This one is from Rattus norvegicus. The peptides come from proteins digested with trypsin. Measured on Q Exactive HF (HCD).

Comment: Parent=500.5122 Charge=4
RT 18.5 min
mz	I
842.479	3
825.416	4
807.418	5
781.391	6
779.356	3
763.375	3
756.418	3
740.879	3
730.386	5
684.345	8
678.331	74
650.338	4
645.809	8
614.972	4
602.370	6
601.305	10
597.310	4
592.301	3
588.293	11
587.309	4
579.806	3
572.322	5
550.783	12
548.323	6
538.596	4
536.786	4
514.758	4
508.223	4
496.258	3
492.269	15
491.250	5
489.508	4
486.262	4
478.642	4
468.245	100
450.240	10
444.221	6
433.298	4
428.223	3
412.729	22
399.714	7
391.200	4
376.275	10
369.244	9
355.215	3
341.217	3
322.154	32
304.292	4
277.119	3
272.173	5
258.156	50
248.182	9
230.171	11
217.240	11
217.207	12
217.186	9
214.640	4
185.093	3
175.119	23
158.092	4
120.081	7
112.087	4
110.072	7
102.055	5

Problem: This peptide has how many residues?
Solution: The peptide is 15 residues long.

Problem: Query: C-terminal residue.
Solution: R, arginine.

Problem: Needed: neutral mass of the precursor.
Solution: Neutral mass = 4 × (m/z − 1.00728) = 1998.020 Da.

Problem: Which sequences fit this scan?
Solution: {"[+229.1629]-RPPEDFETPSGERPR": "high"}

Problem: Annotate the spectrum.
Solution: immonium E (102.055) | immonium R-17 (112.087) | immonium F (120.081) | y1-17 (158.092) | y1 (175.119) | y3^2+ (214.640) | intact tag (230.171) | y2 (272.173) | b4^2+ (355.215) | y7-17^2+ (391.200) | y7^2+ (399.714) | b5^2+ (412.729) | y8^2+ (450.240) | b6^2+ (486.262) | precursor-17^4+ (496.258) | y9^2+ (514.758) | y14^3+ (538.596) | b7^2+ (550.783) | y10^2+ (588.293) | b8-18^2+ (592.301) | y5-17 (597.310) | b8^2+ (601.305) | y11^2+ (645.809) | y6-17 (684.345) | y7-17 (781.391) | b5-17 (807.418)